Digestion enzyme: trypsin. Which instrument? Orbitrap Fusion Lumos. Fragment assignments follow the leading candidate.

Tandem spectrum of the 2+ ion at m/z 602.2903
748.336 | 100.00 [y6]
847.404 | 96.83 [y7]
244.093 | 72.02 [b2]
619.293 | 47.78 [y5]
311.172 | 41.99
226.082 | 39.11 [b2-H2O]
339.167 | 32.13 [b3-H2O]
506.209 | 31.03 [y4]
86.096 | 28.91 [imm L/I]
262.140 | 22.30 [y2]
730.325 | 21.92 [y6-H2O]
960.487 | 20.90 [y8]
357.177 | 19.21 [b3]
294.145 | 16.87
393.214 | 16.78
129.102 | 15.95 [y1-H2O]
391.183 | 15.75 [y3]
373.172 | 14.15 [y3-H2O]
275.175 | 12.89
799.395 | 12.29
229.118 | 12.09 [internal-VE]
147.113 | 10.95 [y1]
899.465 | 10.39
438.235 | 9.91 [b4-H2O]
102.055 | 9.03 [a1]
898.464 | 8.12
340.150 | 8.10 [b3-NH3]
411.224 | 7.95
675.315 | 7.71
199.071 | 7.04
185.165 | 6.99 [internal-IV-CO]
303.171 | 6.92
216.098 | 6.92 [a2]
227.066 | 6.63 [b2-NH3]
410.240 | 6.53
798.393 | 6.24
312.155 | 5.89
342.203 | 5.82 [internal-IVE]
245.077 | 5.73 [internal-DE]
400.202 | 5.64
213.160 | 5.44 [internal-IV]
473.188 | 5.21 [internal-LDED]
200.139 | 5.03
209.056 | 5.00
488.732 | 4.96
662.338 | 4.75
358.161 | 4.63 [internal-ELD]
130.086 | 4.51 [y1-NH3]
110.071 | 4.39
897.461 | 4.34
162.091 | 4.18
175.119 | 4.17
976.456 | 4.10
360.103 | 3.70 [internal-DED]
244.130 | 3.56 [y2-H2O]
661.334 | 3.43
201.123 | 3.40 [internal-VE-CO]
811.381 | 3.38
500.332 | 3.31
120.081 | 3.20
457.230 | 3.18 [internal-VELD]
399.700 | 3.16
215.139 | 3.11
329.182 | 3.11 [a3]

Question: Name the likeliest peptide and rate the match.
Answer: ENIVELDEDK
Confidence: 0.99
Not ruled out: nothing close

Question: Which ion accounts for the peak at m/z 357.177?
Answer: The ion b3 gives the peak at m/z 357.177; it corresponds to the first 3 residues (ENI), charge 1+.

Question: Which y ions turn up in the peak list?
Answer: y1, y2, y3, y4, y5, y6, y7 and y8.

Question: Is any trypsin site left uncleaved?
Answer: No site was missed.